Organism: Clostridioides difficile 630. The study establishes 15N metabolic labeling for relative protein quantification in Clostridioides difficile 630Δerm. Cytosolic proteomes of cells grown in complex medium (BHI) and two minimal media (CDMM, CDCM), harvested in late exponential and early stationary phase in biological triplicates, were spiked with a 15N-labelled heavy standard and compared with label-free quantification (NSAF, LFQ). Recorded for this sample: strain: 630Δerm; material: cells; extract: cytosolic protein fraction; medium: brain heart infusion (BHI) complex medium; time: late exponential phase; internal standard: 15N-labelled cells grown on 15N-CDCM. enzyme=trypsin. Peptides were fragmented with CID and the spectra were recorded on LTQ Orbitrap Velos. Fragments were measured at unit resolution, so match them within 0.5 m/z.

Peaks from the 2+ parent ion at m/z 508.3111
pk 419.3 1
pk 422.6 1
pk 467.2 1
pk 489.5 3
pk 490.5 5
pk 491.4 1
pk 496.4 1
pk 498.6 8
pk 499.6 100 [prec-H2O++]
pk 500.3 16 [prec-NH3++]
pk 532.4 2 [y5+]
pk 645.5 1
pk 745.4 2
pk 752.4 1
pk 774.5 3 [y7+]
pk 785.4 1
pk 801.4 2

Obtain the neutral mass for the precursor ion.
The neutral mass is 1014.608 Da, from (m/z − 1.00728) × 2.

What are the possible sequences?
QLEIISGKK - almost certain

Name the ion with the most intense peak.
Peak at m/z 499.6, assigned prec-H2O++: the whole peptide after loss of water.

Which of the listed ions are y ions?
y5 and y7.

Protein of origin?
(R)-2-hydroxyisocaproyl-CoA dehydratase alpha subunit (hadB, Q5U924), residues 166 to 174 (other genes whose proteins hold it: 2).